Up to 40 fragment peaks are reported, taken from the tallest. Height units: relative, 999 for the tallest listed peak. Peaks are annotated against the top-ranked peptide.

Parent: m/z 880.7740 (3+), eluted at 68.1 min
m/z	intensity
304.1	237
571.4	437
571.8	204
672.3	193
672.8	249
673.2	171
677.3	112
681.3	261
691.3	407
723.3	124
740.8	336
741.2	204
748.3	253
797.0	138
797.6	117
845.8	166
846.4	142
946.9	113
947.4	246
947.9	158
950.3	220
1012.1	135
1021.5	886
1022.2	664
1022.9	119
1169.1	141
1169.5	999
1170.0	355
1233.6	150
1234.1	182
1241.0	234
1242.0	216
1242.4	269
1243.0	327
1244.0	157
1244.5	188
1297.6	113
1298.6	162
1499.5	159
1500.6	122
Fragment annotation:
| m/z | ion |
|---|---|
| 1169.5 | b19 2+ |
| 571.4 | b8 2+ |
| 748.3 | y6 |
| 672.8 | b10 2+ |
| 947.4 | b15 2+ |
| 304.1 | y2 |
| 950.3 | y8 |
| 1234.1 | b20 2+ |
| 845.8 | b13 2+ |
| 1499.5 | y13 |
| 947.9 | y17-H2O 2+ |
| 723.3 | b11 2+ |
| 1500.6 | y13 M+1 |
| 1297.6 | y11 |
Interpretation: (tmtpro)-RLPGIGQDSDTFVSDEVTDER - 90%
Mods: a TMTpro tag on the N-terminus | Formula: C105[13C]7H179N29[15N]2O42 | Calculated monoisotopic mass: 2639.2999 Da | Error: +0.1 ppm | Explained intensity: 36% | Protein's organism: Streptomyces formicae | Observed mass: 2639.300 Da

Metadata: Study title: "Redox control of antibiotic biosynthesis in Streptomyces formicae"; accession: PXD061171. Sample: Streptomyces formicae. Sample conditions: material: whole-cell biomass; medium: SFM agar; time: 5 days growth. Proteins were subjected to digestion with trypsin. MS/MS on Orbitrap Eclipse, fragmentation by CID. Fragments were measured at unit resolution, so match them within 0.5 m/z.